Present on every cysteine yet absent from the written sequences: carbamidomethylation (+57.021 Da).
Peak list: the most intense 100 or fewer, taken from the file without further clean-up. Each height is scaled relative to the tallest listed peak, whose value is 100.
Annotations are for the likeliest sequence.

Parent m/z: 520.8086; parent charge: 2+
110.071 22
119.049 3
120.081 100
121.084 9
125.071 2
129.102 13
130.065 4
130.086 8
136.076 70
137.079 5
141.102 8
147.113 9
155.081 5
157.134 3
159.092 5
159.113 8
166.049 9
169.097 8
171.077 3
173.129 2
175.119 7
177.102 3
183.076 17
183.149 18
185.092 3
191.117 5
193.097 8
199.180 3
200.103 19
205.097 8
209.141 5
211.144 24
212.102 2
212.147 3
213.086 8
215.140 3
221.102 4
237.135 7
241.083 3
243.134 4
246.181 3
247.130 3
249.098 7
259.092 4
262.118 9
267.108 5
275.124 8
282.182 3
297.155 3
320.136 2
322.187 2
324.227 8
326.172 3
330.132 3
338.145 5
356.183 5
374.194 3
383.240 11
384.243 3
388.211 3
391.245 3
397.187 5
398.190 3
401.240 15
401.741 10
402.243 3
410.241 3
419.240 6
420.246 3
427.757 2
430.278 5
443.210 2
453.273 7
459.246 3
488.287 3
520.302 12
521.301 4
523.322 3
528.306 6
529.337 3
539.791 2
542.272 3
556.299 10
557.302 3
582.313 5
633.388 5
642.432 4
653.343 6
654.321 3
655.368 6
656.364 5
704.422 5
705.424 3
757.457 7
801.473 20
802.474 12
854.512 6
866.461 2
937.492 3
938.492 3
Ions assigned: y1 +R 175.119, y4 +ALA 430.278, y5 +V 529.337, y6 +L 642.432, y7 +D 757.457, y8 +P 854.512, y8++ 427.757, y8-NH3++ 419.240, b2-H2O 169.097, a2 159.113
Ranked matches:
1. SVPDLVALAR (prob. 0.90)
Mods: none | Formula: C46H81N13O14 | Theoretical neutral mass: 1039.6026 Da | Error: +0.1 ppm | Share of listed intensity explained: 8% | Cleavages seen: 6 of 9 | Protein: Extra-cytoplasmic solute receptor (Bug) (bug, Q1LEW2) | Location: 141-150 | Taxon: Cupriavidus metallidurans
Probably mixed in: AQPLIEEAFGGYPAIHHVK [z=4] - y1 147.113, b2 200.103, y2 246.181, b3 297.155, y3 383.240, b4 410.241, y4 520.302, b5 523.322, y6 704.422, y7 801.473

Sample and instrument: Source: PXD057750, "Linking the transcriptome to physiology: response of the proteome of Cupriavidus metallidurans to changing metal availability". Taxonomy: Cupriavidus metallidurans CH34. Conditions of this sample: medium: Tris-buffered mineral salt medium with sodium gluconate. Cleavage enzyme: trypsin. Mass spectrometer Orbitrap Exploris 480, fragmentation HCD.